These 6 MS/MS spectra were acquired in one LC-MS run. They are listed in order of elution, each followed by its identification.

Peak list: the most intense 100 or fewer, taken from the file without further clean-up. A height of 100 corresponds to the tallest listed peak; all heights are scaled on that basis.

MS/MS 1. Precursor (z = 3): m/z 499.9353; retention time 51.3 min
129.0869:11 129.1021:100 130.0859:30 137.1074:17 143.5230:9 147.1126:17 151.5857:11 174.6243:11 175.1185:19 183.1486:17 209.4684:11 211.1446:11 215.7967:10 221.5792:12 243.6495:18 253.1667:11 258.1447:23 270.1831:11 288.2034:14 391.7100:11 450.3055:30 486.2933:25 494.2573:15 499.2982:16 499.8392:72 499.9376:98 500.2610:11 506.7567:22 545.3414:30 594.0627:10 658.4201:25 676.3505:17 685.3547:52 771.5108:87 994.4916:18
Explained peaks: 147.1126 y1 +K, 486.2933 y4 +PLE, 243.6495 y4++, 685.3547 b6, 391.7100 b7++ +P, 506.7567 b9++ +ET, 676.3505 b12++ +PLE, 129.1021 y1-H2O, 130.0859 y1-NH3, 258.1447 y2-H2O, 994.4916 b9-H2O, 494.2573 parent-NH3+++, 499.9376 parent+++
Putative peptide: KDRLDGPETPLEK
Confidence: 0.90
Modified residues: none | Matched intensity: 50%

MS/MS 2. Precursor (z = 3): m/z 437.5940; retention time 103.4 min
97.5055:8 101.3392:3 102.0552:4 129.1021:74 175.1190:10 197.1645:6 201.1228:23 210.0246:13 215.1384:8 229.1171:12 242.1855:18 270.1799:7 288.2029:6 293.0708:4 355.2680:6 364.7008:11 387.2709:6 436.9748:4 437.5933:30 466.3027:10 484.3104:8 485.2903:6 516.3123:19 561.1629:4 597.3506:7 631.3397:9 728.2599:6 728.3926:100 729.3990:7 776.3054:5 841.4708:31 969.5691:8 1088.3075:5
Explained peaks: 175.1190 y1 +R, 288.2029 y2 +L, 387.2709 y3 +V, 516.3123 y4 +E, 631.3397 y5 +D, 728.3926 y6 +P, 364.7008 y6++, 841.4708 y7 +L, 969.5691 y8 +K, 485.2903 y8++, 229.1171 b2 +VE, 597.3506 y10-H2O++, 201.1228 a2, 437.5933 parent+++, 242.1855 int. LK, 355.2680 int. LKL, 484.3104 int. ELKL, 102.0552 Imm-E, 729.3990 y6 13C
Putative peptide: VELKLPDEVLR
Confidence: 0.99
Modified residues: none | Matched intensity: 67%

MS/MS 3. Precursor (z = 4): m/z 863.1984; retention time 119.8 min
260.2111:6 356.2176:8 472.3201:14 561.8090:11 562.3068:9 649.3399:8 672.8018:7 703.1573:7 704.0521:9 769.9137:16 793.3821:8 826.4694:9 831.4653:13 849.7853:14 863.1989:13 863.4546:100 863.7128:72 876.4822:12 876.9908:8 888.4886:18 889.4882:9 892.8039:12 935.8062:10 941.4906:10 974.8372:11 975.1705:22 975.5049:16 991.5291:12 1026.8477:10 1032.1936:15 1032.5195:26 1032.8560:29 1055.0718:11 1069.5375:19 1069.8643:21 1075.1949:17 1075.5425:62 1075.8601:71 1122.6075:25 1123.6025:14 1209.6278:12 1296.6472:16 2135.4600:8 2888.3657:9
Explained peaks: 472.3201 y4, 831.4653 y7 +PFD, 888.4886 y8 +G, 1122.6075 y10 +PH, 561.8090 y10++, 1209.6278 y11 +S, 1296.6472 y12 +S, 876.4822 y16++, 1055.0718 y19++ +KTQ, 974.8372 y26+++, 1032.1936 y28+++ +GD, 1075.1949 y29+++ +E, 356.2176 b3 +LLE, 863.1989 parent++++, 562.3068 y10++ 13C, 876.9908 y16++ 13C, 889.4882 y8 13C, 975.1705 y26+++ 13C, 975.5049 y26+++ 13C2, 1032.5195 y28+++ 13C, 1032.8560 y28+++ 13C2, 1123.6025 y10 13C
Putative peptide: LLEGDTQEQQQAKTQTIQLSSPHGPFDLAIR
Confidence: 0.90
Modified residues: none | Matched intensity: 40%

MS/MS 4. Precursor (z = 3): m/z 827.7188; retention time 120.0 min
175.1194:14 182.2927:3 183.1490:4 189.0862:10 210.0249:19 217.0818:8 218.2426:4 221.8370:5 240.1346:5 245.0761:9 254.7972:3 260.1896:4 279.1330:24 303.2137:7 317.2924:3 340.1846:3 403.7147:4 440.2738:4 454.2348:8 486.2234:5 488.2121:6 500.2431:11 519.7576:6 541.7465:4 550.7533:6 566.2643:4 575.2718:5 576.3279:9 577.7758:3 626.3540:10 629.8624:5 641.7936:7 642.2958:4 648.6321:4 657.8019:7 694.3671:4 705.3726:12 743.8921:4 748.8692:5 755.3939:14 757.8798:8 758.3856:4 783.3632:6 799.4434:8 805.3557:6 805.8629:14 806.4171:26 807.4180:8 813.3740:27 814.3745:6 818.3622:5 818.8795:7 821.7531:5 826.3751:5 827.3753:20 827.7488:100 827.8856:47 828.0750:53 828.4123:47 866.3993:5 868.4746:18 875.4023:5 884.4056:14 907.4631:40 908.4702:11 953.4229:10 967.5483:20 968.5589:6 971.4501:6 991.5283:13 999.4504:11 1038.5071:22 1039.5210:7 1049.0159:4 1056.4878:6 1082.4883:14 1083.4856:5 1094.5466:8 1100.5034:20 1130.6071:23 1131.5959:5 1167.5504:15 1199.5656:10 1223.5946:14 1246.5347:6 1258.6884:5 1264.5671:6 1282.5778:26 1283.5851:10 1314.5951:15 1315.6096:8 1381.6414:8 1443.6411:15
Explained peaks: 175.1194 y1 +R, 303.2137 y2 +K, 576.3279 y4 +C[Carbamidomethyl]L, 705.3726 y5 +E, 806.4171 y6 +T, 403.7147 y6++, 907.4631 y7 +T, 454.2348 y7++, 1038.5071 y8 +M, 519.7576 y8++, 1167.5504 y9 +E, 1282.5778 y10 +D, 641.7936 y10++, 1381.6414 y11 +V, 488.2121 b4, 813.3740 b7 +PLD, 999.4504 b8 +W, 1100.5034 b9 +T, 550.7533 b9++, 1199.5656 b10 +V, 1314.5951 b11 +D, 657.8019 b11++, 1443.6411 b12 +E, 953.4229 b16++, 575.2718 y9-H2O++, 1264.5671 y10-H2O, 1082.4883 b9-H2O, 541.7465 b9-H2O++, 189.0862 int. SE-CO, 217.0818 int. SE, 245.0761 int. DE, 642.2958 y10++ 13C, 807.4180 y6 13C, 814.3745 b7 13C, 908.4702 y7 13C, 1083.4856 b9-H2O 13C, 1283.5851 y10 13C, 1315.6096 b11 13C
Putative peptide: DSERPLDWTVDEMTTEC[Carbamidomethyl]LKR
Confidence: 0.99
Modified residues: carbamidomethylation on C17 | Matched intensity: 40%

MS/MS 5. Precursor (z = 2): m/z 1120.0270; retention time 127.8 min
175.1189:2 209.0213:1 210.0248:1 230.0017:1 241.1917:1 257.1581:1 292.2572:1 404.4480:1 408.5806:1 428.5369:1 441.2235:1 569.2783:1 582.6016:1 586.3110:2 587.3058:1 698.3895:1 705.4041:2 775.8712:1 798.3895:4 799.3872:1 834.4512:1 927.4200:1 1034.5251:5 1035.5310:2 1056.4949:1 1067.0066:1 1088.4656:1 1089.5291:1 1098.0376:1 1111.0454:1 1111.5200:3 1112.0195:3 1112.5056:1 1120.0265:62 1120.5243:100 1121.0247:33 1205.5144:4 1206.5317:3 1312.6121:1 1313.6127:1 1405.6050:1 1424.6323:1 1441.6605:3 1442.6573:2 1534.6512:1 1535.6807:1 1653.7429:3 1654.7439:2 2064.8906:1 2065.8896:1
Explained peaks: 175.1189 y1 +R, 705.4041 y6, 834.4512 y7 +E, 1034.5251 y9 +AE, 1312.6121 y11 +YD, 1441.6605 y12 +E, 1653.7429 y14 +PD, 586.3110 b6, 798.3895 b8 +PD, 927.4200 b9 +E, 1205.5144 b11 +YD, 1405.6050 b13 +AE, 1534.6512 b14 +E, 257.1581 y2-NH3, 1424.6323 y12-NH3, 569.2783 b6-NH3, 1111.5200 parent-NH3++, 1120.0265 parent++, 799.3872 b8 13C, 1035.5310 y9 13C, 1112.0195 parent-NH3++ 13C, 1120.5243 parent++ 13C, 1121.0247 parent++ 13C2, 1313.6127 y11 13C, 1442.6573 y12 13C, 1654.7439 y14 13C
Putative peptide: AGPFGRPDEYDAEEVANFVR
Confidence: 0.90
Modified residues: none | Matched intensity: 93%

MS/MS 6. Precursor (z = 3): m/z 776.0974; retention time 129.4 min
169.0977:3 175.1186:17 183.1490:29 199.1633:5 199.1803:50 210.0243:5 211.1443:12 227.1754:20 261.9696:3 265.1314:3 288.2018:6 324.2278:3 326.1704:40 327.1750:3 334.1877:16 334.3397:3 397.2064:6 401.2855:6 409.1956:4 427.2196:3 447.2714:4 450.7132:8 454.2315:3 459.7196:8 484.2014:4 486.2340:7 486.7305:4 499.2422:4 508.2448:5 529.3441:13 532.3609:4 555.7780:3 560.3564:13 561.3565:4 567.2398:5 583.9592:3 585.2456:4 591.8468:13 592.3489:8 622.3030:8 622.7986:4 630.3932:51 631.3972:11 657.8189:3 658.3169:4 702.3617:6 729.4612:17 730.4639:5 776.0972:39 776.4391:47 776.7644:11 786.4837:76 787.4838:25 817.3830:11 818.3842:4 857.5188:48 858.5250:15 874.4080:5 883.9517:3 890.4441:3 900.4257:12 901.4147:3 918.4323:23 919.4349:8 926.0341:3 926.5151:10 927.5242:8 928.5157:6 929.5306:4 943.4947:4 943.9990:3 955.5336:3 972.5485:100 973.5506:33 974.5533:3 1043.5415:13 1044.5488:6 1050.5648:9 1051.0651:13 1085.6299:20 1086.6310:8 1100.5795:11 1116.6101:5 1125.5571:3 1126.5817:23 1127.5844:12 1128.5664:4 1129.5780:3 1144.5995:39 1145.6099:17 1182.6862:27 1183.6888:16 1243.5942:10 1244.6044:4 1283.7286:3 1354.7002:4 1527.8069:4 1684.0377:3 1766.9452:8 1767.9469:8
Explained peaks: 175.1186 y1 +R, 288.2018 y2 +L, 401.2855 y3 +L, 529.3441 y4 +Q, 630.3932 y5 +T, 729.4612 y6 +V, 786.4837 y7 +G, 857.5188 y8 +A, 972.5485 y9 +D, 1085.6299 y10 +I, 1182.6862 y11 +P, 591.8468 y11++, 1283.7286 y12 +T, 1527.8069 y14 +ED, 1766.9452 y17 +PAA, 1050.5648 y20++ +PVH, 227.1754 b2 +IL, 324.2278 b3 +P, 560.3564 b5 +VH, 928.5157 b9, 1043.5415 b10 +D, 1144.5995 b11 +T, 955.5336 y9-NH3, 943.4947 y18-H2O++, 1126.5817 b11-H2O, 199.1803 a2, 532.3609 a5, 1116.6101 a11, 776.0972 parent+++, 169.0977 int. PA, 183.1490 int. LP-CO, 211.1443 int. LP, 326.1704 int. PID, 334.1877 int. PVH, 397.2064 int. PIDA, 427.2196 int. DTPI, 447.2714 int. LPVH, 454.2315 int. PIDAG, 484.2014 int. PAAED, 327.1750 int. PID 13C, 561.3565 b5 13C, 592.3489 y11++ 13C, 631.3972 y5 13C, 730.4639 y6 13C, 787.4838 y7 13C, 858.5250 y8 13C, 943.9990 y18-H2O++ 13C, 973.5506 y9 13C, 974.5533 y9 13C2, 1044.5488 b10 13C, 1051.0651 y20++ 13C, 1086.6310 y10 13C, 1127.5844 b11-H2O 13C, 1145.6099 b11 13C, 1183.6888 y11 13C, 1767.9469 y17 13C
Putative peptide: ILPVHPAAEDTPIDAGVTQLLR
Confidence: 0.99
Modified residues: none | Matched intensity: 76%

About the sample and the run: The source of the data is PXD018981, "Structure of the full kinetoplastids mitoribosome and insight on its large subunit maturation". Species listed for the study: Leishmania tarentolae and Trypanosoma cruzi cruzi. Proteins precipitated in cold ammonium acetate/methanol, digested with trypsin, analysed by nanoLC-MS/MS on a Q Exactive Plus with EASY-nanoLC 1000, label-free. Proteins were cut into peptides with trypsin.